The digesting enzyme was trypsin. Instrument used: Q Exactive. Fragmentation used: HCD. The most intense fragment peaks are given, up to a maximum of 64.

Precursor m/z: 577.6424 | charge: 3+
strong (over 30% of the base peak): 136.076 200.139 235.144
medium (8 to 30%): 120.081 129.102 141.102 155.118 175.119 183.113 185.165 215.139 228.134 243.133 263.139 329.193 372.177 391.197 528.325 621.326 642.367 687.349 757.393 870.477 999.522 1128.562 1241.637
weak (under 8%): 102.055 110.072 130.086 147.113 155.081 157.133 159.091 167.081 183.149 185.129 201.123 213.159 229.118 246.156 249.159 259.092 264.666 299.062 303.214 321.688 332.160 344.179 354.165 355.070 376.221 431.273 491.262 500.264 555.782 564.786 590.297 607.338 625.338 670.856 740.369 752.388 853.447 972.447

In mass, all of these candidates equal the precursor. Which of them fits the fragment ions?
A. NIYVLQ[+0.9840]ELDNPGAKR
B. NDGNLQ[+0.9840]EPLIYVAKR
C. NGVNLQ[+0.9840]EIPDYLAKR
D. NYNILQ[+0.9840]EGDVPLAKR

NIYVLQ[+0.9840]ELDNPGAKR, choice A.

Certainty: secure, 99%
What each peak is: 200.139 (a2), 136.076 (Imm-Y), 235.144 (int YV-CO), 528.325 (y5), 642.367 (y6), 263.139 (int YV), 757.393 (y7), 228.134 (b2), 175.119 (y1), 870.477 (y8), 999.522 (y9), 243.133 (int LQ[+0.9840]), 215.139 (int LQ[+0.9840]-CO), 621.326 (y11 2+), 1128.562 (y10), 391.197 (b3), 1241.637 (y11), 185.165 (int VL-CO), 372.177 (int LQ[+0.9840]E), 625.338 (y6-NH3), 213.159 (int VL), 259.092 (int Q[+0.9840]E), 264.666 (y5 2+), 564.786 (y10 2+), 102.055 (Imm-E), 500.264 (y9 2+), 431.273 (y4), 752.388 (y13 2+), 670.856 (y12 2+), 740.369 (y7-NH3), 376.221 (int IYV), 491.262 (y9-H2O 2+), 303.214 (y2), 555.782 (y10-H2O 2+), 853.447 (y8-NH3), 155.081 (int PG), 354.165 (int LQ[+0.9840]E-H2O), 321.688 (y6 2+), 201.123 (int LD-CO), 229.118 (int LD)